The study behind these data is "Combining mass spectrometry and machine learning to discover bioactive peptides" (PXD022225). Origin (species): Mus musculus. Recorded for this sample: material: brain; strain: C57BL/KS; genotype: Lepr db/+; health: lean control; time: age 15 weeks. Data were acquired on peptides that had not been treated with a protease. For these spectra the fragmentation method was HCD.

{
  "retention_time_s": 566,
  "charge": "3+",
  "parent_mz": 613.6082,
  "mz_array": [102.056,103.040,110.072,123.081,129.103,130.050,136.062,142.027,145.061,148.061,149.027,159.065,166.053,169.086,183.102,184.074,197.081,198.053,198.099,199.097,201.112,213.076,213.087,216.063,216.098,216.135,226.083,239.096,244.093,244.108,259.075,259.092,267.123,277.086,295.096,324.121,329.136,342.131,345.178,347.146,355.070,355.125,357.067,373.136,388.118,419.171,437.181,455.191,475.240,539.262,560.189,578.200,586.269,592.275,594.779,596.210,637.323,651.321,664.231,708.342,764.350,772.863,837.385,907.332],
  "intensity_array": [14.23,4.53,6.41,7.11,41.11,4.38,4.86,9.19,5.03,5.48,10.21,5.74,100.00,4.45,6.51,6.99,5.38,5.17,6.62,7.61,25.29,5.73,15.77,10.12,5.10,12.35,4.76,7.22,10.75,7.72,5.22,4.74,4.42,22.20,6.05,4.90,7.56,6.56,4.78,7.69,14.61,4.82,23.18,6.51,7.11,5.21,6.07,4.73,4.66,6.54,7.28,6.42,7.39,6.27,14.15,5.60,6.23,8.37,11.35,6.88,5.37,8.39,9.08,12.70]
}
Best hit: SKENTEKNEQINEEM[Oxidation] (confidence 99%)
Mods: oxidation on M15
Formula: C72H119N21O33S
Theoretical neutral mass: 1837.8000 Da
Bonds covered: 7 of 14
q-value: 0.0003
From protein: Secretogranin-2 (Scg2, Q03517)
Residues: 270-284
Measured neutral mass: 1837.803 Da
Order not shown by the fragments: S1-K2, N4-Q10
Identified fragments: 166.053 is y1 +M[Oxidation]; 295.096 is y2 +E; 216.135 is b2 +SK; 345.178 is b3 +E; 594.779 is b10^2; 651.321 is b11^2 +I; 708.342 is b12^2 +N; 772.863 is b13^2 +E; 837.385 is b14^2 +E; 277.086 is y2-18; 586.269 is b10-17^2; 764.350 is b13-17^2; 592.275 is prec-64^3; 355.125 is NEE-18 internal; 373.136 is NEE internal; 102.056 is immonium E